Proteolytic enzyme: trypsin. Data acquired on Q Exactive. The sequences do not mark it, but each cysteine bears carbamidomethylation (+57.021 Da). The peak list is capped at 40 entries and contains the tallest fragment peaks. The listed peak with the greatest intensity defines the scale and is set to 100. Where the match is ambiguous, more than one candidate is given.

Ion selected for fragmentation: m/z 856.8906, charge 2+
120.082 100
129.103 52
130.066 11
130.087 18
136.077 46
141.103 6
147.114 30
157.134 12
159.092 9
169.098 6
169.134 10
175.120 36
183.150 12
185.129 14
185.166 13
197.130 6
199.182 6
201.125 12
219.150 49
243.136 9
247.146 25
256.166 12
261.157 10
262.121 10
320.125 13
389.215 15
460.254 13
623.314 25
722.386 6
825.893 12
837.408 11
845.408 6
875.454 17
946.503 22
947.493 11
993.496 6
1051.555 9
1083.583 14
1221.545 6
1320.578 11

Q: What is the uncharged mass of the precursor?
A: M = (m/z − 1.00728) × 2 = 1711.767 Da.

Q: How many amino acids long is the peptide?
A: Its length is 14 residues.

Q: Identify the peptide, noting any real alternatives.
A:
1) FVFGDYM[Oxidation]DVYANQK, very strong, 99%

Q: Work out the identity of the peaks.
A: {"imm(F)": 120.082, "y1-H2O": 129.103, "a2": 219.150, "imm(Y)": 136.077, "y1": 147.114, "y5": 623.314, "b2": 247.146, "y1-NH3": 130.087, "y3": 389.215, "y4": 460.254, "FGD internal": 320.125, "y7": 837.408, "y6": 722.386}

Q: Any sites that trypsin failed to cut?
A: No site was missed.

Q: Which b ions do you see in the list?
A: b2.